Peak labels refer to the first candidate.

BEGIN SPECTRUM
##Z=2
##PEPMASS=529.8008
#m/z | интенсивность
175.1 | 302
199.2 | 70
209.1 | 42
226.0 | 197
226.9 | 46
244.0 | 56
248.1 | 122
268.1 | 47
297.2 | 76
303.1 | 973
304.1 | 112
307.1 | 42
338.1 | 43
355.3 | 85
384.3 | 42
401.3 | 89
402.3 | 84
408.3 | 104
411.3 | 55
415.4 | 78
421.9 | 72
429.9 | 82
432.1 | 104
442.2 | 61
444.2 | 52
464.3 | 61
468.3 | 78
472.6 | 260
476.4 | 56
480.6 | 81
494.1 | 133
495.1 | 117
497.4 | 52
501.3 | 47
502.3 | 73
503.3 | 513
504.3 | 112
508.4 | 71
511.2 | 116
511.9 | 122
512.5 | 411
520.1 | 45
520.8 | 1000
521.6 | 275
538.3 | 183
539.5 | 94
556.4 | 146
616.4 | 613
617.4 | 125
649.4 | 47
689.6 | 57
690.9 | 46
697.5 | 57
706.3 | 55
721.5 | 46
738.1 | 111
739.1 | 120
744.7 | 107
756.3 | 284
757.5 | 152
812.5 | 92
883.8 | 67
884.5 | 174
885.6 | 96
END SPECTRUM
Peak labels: 175.1 -> y1 +R; 303.1 -> y2 +K; 503.3 -> y4 +AE; 616.4 -> y5 +L; 429.9 -> y7²⁺ +NK; 556.4 -> b5; 756.3 -> b7 +AE; 884.5 -> b8 +K; 297.2 -> b3-H2O; 538.3 -> b5-H2O; 520.8 -> p-H2O²⁺; 504.3 -> y4+i; 617.4 -> y5+i; 757.5 -> b7+i; 885.6 -> b8+i
Top hit: EANKLAEKR
Chance of being right: 0.98
Formula: C44H79N15O15
Error: -0.9 ppm
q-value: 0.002
Measured neutral mass: 1057.587 Da
Order taken from the database: E1-A2, N3-K4, A6-E7

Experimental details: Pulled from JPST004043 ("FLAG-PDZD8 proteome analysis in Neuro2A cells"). The sample was sourced from Mus musculus. Proteins were cut into peptides with trypsin. The peptides were measured on LTQ Orbitrap. Fragment tolerance: 0.5 m/z.